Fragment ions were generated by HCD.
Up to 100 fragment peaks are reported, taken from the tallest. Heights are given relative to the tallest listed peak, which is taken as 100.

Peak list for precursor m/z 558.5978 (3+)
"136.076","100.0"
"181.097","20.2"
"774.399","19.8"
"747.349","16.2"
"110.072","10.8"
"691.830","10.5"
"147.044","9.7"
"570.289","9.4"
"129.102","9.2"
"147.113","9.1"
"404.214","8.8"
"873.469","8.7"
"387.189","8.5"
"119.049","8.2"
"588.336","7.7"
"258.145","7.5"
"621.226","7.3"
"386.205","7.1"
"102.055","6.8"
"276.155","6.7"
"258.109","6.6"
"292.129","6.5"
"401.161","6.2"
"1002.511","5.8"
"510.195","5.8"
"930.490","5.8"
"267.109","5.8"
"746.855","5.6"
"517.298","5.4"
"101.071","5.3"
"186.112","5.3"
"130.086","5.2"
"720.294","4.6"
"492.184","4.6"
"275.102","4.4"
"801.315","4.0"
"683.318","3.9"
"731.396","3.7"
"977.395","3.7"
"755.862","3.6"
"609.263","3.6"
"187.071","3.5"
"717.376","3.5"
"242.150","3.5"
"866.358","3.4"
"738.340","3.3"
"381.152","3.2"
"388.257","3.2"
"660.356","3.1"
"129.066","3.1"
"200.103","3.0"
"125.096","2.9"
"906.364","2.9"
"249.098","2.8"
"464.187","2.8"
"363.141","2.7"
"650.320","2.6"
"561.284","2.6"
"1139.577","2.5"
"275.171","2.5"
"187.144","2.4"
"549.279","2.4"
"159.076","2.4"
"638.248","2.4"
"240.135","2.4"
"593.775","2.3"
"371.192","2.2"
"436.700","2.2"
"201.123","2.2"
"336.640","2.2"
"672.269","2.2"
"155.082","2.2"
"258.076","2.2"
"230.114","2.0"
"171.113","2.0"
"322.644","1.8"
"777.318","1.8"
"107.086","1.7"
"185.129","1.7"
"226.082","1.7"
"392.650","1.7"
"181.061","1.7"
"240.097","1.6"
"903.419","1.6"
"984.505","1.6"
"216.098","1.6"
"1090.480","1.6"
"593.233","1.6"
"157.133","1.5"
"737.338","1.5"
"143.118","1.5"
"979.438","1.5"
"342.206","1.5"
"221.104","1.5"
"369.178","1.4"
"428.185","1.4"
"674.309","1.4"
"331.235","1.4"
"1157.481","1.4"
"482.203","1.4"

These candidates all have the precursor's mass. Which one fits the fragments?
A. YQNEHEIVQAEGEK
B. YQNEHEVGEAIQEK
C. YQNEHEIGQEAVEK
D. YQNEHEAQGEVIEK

B, namely YQNEHEVGEAIQEK. Matched b and y ions: 13 for A, 19 for B, 13 for C and 13 for D.

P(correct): 0.99
Matched peaks: 101.071 -> imm. Q | 102.055 -> imm. E | 110.072 -> imm. H | 129.102 -> y1-H2O+ | 130.086 -> y1-NH3+ | 136.076 -> imm. Y | 147.113 -> y1+ | 157.133 -> internal AI-CO | 159.076 -> internal GE-CO | 185.129 -> internal AI | 187.071 -> internal GE | 230.114 -> internal QE-CO | 240.097 -> internal QE-H2O | 242.150 -> internal IQ | 249.098 -> internal EH-H2O | 258.109 -> internal QE | 258.145 -> y2-H2O+ | 267.109 -> internal EH | 275.102 -> b2-NH3+ | 276.155 -> y2+ | 292.129 -> b2+ | 336.640 -> b5++ | 363.141 -> internal NEH-H2O | 371.192 -> internal IQE | 381.152 -> internal NEH | 386.205 -> y3-H2O+ | 387.189 -> y3-NH3+ | 392.650 -> b6-NH3++ | 401.161 -> b6++ | 404.214 -> y3+ | 510.195 -> internal NEHE | 517.298 -> y4+ | 561.284 -> y10-H2O++ | 570.289 -> y10++ | 588.336 -> y5+ | 672.269 -> b5+ | 683.318 -> y12-NH3++ | 691.830 -> y12++ | 717.376 -> y6+ | 746.855 -> y13-H2O++ | 747.349 -> y13-NH3++ | 755.862 -> y13++ | 774.399 -> y7+ | 801.315 -> b6+ | 873.469 -> y8+ | 984.505 -> y9-H2O+ | 1002.511 -> y9+ | 1139.577 -> y10+ | 1157.481 -> b10+